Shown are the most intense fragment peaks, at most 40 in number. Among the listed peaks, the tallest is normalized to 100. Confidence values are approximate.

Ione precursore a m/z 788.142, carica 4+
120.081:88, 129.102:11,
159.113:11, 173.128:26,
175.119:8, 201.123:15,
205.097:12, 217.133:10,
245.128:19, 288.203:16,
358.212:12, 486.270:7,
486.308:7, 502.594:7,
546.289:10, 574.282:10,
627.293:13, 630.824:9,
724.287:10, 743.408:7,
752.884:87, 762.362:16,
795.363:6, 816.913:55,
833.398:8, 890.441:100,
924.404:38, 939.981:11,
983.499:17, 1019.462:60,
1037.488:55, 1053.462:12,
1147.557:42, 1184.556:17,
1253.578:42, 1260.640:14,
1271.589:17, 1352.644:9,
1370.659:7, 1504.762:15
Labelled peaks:
y1: 175.119
y2: 288.203
y4: 546.289
y6: 762.362
y7: 833.398
y9: 1019.462
y10: 1147.557
y10++: 574.282
y11: 1260.640
y11++: 630.824
y13: 1504.762
y13++: 752.884
y15++: 816.913
y16++: 890.441
y17++: 939.981
y18++: 983.499
b2: 201.123
b8: 795.363
b9: 924.404
b10: 1037.488
b11: 1184.556
b12: 1271.589
b13: 1370.659
b12-H2O: 1253.578
b12-H2O++: 627.293
b13-H2O: 1352.644
a2: 173.128
int FG: 205.097
int PF-CO: 217.133
int PF: 245.128
int PFL: 358.212
int PFLK: 486.308
imm(F): 120.081
Interpretation: TVIGDHGDELFSVFGAPFLKEGASEEEIR
Reliability: 0.99
Modified residues: none
Matched intensity: 93%
Bond coverage: 17 of 28
Observed mass: 3148.539 Da

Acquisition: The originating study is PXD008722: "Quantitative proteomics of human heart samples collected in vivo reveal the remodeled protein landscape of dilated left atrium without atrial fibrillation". Material from Homo sapiens was analysed. Experimental condition: material: right atrium biopsy; clinical group: mitral valve regurgitation; fraction: 1. Peptides were produced with trypsin as the protease. Spectra were acquired by HCD fragmentation; the instrument was Q Exactive.